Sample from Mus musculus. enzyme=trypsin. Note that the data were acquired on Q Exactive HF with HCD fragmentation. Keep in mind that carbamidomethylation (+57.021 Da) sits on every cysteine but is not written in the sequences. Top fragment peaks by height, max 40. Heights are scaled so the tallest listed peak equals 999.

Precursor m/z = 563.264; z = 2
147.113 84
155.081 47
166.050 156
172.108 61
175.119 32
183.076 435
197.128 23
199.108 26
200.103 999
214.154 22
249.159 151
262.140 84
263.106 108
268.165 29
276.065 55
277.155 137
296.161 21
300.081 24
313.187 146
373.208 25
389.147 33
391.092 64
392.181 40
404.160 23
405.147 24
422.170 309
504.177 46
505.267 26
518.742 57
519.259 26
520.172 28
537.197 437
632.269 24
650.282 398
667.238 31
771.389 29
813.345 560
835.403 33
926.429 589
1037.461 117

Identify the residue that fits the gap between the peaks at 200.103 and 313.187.
A residue mass of 113.084, that of leucine or isoleucine (L/I), matches the observed gap of 113.084.

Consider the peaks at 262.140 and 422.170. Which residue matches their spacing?
For a gap of 160.030, the match is cysteine (C) with carbamidomethylation, with residue mass 160.031.

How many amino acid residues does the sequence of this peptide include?
Number of residues: 9.

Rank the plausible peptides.
AQLYIDCDK (confidence 0.99)

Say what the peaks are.
* 147.113 = y1
* 172.108 = a2
* 183.076 = b2-NH3
* 200.103 = b2
* 249.159 = internal-LY-CO
* 262.140 = y2
* 276.065 = internal-DC
* 277.155 = internal-LY
* 296.161 = b3-NH3
* 313.187 = b3
* 389.147 = internal-IDC
* 391.092 = internal-DCD
* 392.181 = internal-YID
* 404.160 = y3-H2O
* 405.147 = y3-NH3
* 422.170 = y3
* 504.177 = internal-IDCD
* 505.267 = internal-LYID
* 518.742 = y8-H2O^2+
* 520.172 = y4-NH3
* 537.197 = y4
* 632.269 = y5-H2O
* 650.282 = y5
* 813.345 = y6
* 926.429 = y7
* 1037.461 = y8-NH3

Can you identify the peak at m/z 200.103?
The peak at m/z 200.103 comes from b2, that is, the first 2 residues (AQ), charge 1+.

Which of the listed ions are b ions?
b2 and b3.

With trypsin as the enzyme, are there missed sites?
The peptide contains none.